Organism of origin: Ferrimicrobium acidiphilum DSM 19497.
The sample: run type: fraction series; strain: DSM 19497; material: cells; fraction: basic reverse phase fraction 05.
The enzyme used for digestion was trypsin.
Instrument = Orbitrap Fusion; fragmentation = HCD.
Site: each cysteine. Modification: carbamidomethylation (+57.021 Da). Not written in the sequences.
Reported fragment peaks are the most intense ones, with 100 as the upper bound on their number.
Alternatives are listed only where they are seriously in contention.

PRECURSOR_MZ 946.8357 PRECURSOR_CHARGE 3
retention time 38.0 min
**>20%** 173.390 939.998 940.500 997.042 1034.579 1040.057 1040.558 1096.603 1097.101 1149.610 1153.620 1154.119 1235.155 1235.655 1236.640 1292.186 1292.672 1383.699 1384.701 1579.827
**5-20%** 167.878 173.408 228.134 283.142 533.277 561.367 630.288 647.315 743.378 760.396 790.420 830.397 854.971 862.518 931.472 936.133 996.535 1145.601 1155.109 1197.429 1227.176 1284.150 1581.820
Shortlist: {"AAINYNLSIGNKPVFSN[Deamidated]GDTTVTVTLK": "high, 99%"}
Chemical formula: C126H204N32O42
Error: +1.5 ppm
Bond coverage: 15 of 26
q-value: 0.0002
Observed mass: 2837.485 Da
Order not fixed by the main ion series: A1-I3, G10-K12, P13-V14, T20-V22, T23-K27
Explained peaks:
mz,ion
561.367,y5
862.518,y8
1034.579,y10
1149.610,y11
1236.640,y12
1383.699,y13
1579.827,y15
790.420,y15++
939.998,y18++
996.535,y19++
1040.057,y20++
1096.603,y21++
1153.620,y22++
1235.155,y23++
1292.186,y24++
533.277,b5
647.315,b6
760.396,b7
931.472,b18++
630.288,b6-NH3
743.378,b7-NH3
830.397,b8-NH3
228.134,int. IN
940.500,y18++ isotope
997.042,y19++ isotope
1040.558,y20++ isotope
1097.101,y21++ isotope
1154.119,y22++ isotope
1235.655,y23++ isotope
1384.701,y13 isotope